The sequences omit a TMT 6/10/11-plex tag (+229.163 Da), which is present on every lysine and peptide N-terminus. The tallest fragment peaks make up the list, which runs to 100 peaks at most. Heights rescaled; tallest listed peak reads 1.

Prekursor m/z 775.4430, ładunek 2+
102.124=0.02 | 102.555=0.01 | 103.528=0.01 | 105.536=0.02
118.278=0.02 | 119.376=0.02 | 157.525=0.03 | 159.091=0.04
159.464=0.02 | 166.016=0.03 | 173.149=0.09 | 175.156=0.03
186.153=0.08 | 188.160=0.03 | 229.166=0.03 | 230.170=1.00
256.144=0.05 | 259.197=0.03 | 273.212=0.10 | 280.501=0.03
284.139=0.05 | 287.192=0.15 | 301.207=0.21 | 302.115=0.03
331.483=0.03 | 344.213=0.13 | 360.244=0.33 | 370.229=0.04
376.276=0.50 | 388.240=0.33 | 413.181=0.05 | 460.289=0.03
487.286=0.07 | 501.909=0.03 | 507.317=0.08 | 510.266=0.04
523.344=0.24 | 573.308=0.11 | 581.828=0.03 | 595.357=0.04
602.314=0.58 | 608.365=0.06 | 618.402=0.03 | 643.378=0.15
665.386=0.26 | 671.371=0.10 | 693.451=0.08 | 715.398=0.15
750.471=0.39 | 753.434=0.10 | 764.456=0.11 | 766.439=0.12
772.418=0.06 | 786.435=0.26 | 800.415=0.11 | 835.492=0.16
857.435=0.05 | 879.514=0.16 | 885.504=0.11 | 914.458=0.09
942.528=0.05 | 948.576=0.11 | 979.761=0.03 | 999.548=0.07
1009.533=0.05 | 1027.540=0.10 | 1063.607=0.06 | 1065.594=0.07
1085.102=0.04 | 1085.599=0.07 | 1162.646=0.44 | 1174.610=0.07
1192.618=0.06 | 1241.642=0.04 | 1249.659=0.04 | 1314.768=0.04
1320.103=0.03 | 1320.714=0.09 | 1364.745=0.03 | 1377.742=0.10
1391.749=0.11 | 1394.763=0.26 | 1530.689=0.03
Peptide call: AWDIAVGTMK
ID confidence: confident, 99%
Not ruled out: none
Molecular formula: C65[13C]8H118N14[15N]2O18S
Intensity explained: 44%
Bonds covered: 9 of 9
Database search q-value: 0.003
Neutral mass: 1548.871 Da
Annotation: [(159.091, "immonium W"), (230.170, "intact tag"), (273.212, "a1"), (301.207, "b1"), (376.276, "y1"), (487.286, "b2"), (507.317, "y2"), (602.314, "b3"), (608.365, "y3"), (665.386, "y4"), (715.398, "b4"), (764.456, "y5"), (766.439, "precursor-H2O²⁺"), (786.435, "b5"), (835.492, "y6"), (885.504, "b6"), (942.528, "b7"), (948.576, "y7"), (1063.607, "y8"), (1174.610, "b9")]
Probable second peptide in the scan: GTPWEGGLFK (2+), giving b2 388.240, y2 523.344, b4 671.371, y4 693.451, y5 750.471, b5 800.415, b6 857.435, y6 879.514, b7 914.458, b8 1027.540, y7 1065.594, y8 1162.646

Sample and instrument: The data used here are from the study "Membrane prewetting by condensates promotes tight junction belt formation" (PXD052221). Sample from Canis lupus familiaris. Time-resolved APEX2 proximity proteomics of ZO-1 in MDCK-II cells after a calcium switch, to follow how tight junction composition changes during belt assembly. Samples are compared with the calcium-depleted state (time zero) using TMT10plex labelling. Sample conditions: strain: MDCK-II. The peptides result from digestion with trypsin. Data acquired on Orbitrap Fusion Lumos.